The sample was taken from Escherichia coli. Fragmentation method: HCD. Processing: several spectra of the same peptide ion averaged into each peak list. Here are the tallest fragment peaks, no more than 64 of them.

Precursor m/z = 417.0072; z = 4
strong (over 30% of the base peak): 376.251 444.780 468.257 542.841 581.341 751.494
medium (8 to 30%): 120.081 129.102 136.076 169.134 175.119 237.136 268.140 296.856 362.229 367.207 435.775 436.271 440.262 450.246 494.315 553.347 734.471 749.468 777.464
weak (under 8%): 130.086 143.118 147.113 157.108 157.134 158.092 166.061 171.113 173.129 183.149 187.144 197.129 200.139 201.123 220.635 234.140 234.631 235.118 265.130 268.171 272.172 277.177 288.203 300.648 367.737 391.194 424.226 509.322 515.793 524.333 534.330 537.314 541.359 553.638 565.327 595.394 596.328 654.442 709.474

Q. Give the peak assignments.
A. 175.12 y1 +R, 272.17 y2 +P, 541.36 y4 +IR, 654.44 y5 +I, 751.49 y6 +P, 376.25 y6²⁺, 444.78 y7²⁺ +H, 296.86 y7³⁺, 494.32 y8²⁺ +V, 542.84 y9²⁺ +P, 362.23 y9³⁺, 268.14 b2 +Q[-17.0265]R, 367.21 b3 +V, 468.26 b4 +T, 234.63 b4²⁺, 581.34 b5 +I, 777.46 b7 +PV, 157.11 y1-H2O, 158.09 y1-NH3, 524.33 y4-NH3, 734.47 y6-NH3, 367.74 y6-NH3²⁺, 436.27 y7-NH3²⁺, 534.33 y9-NH3²⁺, 450.25 b4-H2O, 440.26 a4, 553.35 a5, 749.47 a7, 169.13 internal-PV-CO, 173.13 internal-VT-CO, 197.13 internal-PV, 201.12 internal-VT, 235.12 internal-HP, 237.14 internal-VH

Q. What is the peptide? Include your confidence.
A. Q[-17.0265]RVTIPVHPIIRPR, high, 99%

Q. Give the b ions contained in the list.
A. b2, b3, b4, b5 and b7.

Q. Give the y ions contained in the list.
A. y1, y2, y4, y5, y6, y7, y8 and y9.

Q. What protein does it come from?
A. PF03932 family protein CutC (cutC, P67826), residues 48 to 61.